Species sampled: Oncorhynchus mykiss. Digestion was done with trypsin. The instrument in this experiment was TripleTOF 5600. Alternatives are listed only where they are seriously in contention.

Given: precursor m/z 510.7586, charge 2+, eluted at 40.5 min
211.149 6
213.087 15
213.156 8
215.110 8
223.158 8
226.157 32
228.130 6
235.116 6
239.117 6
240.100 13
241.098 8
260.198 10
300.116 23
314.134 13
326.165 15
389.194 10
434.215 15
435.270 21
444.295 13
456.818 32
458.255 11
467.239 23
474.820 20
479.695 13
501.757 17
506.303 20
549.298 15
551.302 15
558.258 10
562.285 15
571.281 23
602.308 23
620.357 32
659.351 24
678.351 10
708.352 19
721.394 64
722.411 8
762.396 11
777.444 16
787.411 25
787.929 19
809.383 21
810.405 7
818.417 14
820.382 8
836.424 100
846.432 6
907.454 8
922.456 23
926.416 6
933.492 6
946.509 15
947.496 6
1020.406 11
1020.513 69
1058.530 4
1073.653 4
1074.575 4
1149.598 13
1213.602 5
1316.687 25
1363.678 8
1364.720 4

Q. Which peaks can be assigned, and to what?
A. 435.270 (y3+ +FLR); 506.303 (y4+ +A); 620.357 (y5+ +N); 721.394 (y6+ +T); 836.424 (y7+ +D); 933.492 (y8+ +P); 467.239 (y8++); 300.116 (b3+ +SPD); 818.417 (y7-H2O+); 501.757 (precursor-H2O++); 314.134 (int(PDT))

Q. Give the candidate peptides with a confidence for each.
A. SPDTNAFLR
Reliability: 99%

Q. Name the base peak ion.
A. m/z 836.424: y7+, the last 7 residues (DTNAFLR), charge 1+.

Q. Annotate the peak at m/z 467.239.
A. m/z 467.239 corresponds to y8++, i.e. the last 8 residues (PDTNAFLR), charge 2+.

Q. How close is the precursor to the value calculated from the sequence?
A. m/z (calc) = 510.7591; error = -0.9 ppm.

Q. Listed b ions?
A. b3.